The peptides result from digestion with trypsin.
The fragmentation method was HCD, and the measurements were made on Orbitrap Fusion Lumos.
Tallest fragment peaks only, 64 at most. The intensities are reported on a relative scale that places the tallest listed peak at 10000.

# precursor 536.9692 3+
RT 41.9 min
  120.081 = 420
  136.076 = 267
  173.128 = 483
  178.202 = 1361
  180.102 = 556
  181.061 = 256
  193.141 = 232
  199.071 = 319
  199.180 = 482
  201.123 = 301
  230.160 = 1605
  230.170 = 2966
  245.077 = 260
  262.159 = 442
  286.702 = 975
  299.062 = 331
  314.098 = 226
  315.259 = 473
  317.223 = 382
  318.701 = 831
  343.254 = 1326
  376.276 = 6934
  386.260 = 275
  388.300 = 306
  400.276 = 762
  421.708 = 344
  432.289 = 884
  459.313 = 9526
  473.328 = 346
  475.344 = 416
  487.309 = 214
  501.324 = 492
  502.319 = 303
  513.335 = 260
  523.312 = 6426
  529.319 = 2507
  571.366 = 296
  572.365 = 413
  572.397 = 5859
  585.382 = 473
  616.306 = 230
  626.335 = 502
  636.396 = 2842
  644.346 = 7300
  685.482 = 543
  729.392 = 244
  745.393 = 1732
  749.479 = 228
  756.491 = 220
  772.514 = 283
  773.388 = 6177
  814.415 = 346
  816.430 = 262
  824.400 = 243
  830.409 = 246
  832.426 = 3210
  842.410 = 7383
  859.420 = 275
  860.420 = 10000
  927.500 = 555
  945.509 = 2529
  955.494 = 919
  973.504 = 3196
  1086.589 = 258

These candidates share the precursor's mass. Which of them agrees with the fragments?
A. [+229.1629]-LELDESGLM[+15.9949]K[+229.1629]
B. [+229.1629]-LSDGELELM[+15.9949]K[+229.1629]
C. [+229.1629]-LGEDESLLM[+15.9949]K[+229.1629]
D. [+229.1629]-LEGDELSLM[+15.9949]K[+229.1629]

C, namely [+229.1629]-LGEDESLLM[+15.9949]K[+229.1629]. b and y ions matched to peaks: 9 for A, 8 for B, 14 for C and 11 for D.

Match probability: 99%
Fragment assignments: 173.128 -> internal SL-CO, 201.123 -> internal SL, 230.160 -> y2-CH4SO++, 230.170 -> whole tag, 245.077 -> internal ED, 262.159 -> y2++, 286.702 -> y3-CH4SO++, 315.259 -> a1+, 318.701 -> y3++, 343.254 -> b1+, 376.276 -> y1+, 400.276 -> b2+, 459.313 -> y2-CH4SO+, 501.324 -> a3+, 523.312 -> y2+, 529.319 -> b3+, 572.397 -> y3-CH4SO+, 626.335 -> b4-H2O+, 636.396 -> y3+, 644.346 -> b4+, 685.482 -> y4-CH4SO+, 745.393 -> a5+, 749.479 -> y4+, 772.514 -> y5-CH4SO+, 773.388 -> b5+, 832.426 -> a6+, 842.410 -> b6-H2O+, 860.420 -> b6+, 945.509 -> a7+, 955.494 -> b7-H2O+, 973.504 -> b7+, 1086.589 -> b8+